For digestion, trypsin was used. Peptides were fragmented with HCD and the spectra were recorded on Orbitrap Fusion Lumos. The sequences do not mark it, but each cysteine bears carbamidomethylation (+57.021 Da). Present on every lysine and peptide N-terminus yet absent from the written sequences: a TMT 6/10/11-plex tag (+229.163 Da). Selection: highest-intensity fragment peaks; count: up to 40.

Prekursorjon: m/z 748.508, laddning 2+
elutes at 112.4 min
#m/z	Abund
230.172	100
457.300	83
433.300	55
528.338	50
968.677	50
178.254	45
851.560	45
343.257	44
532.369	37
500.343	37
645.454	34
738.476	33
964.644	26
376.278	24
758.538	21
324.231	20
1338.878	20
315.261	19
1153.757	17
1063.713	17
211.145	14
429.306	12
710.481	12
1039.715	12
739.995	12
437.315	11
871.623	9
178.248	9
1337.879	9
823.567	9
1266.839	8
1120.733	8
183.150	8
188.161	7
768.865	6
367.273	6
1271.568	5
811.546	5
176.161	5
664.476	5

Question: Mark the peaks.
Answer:
  376.278 y1+ +K
  433.300 y2+ +G
  532.369 y3+ +V
  645.454 y4+ +L
  758.538 y5+ +L
  871.623 y6+ +L
  968.677 y7+ +P
  1039.715 y8+ +A
  1153.757 y9+ +N
  343.257 b1+ +L
  457.300 b2+ +N
  528.338 b3+ +A
  738.476 b5+ +PL
  851.560 b6+ +L
  964.644 b7+ +L
  1063.713 b8+ +V
  1120.733 b9+ +G
  315.261 a1+
  429.306 a2+
  500.343 a3+
  710.481 a5+
  823.567 a6+
  739.995 parent-NH3++
  183.150 PL-CO internal
  211.145 PL internal
  324.231 PLL internal
  437.315 PLLL internal
  230.172 whole tag

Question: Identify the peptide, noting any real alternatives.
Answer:
1. LNAPLLLVGK (near certain)

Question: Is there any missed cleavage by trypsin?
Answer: None.

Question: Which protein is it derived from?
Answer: Immunoglobulin I-set domain protein (Dhaf_0496, B8FU14), residues 1294 to 1303.

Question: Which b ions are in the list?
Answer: b1, b2, b3, b5, b6, b7, b8 and b9.